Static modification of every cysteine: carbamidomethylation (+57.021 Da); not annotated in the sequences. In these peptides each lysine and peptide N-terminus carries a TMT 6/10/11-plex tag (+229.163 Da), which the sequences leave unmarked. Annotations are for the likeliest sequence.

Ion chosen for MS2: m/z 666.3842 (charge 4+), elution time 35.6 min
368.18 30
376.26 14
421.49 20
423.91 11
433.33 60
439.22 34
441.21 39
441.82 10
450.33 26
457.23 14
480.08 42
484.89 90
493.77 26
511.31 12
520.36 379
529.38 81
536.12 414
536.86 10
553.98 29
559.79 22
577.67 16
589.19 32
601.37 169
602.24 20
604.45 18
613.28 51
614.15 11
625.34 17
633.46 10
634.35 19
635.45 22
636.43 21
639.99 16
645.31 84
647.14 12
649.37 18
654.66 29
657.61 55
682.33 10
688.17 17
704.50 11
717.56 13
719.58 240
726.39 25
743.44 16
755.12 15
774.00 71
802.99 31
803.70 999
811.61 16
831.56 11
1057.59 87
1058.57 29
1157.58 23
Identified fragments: 635.45 is y8^2, 719.58 is y10^2, 803.70 is y12^2, 536.12 is y12^3, 559.79 is y13^3, 601.37 is b5, 1057.59 is b11, 529.38 is b11^2, 613.28 is b13^2, 441.21 is b3-18, 484.89 is b10-18^2, 520.36 is b11-18^2, 602.24 is b5 iso1, 1058.57 is b11 iso1
Peptide candidates:
- GATAAPGSGSAPAPAPKPEAAAK (prob. 0.90)
Mods: only the fixed ones
Chemical formula: C109[13C]12H199N28[15N]3O35
Mass error: +0.7 ppm
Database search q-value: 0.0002
Protein: Zinc finger protein 316 (ZNF316, A6NFI3)
Organism: Homo sapiens
Observed mass: 2661.508 Da
Order not shown by the fragments: G1-A5, P6-S10, P12-A13, P14-A15, P16-K23

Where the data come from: The material is from Homo sapiens. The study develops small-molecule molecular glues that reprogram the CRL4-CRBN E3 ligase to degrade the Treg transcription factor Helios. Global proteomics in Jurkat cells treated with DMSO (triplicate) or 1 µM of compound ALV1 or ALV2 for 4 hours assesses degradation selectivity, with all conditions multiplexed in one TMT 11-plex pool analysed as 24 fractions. The peptides come from proteins digested with trypsin. Spectra from Orbitrap Fusion Lumos, fragmentation method CID. Low-resolution MS/MS; allow 0.5 m/z on fragment masses.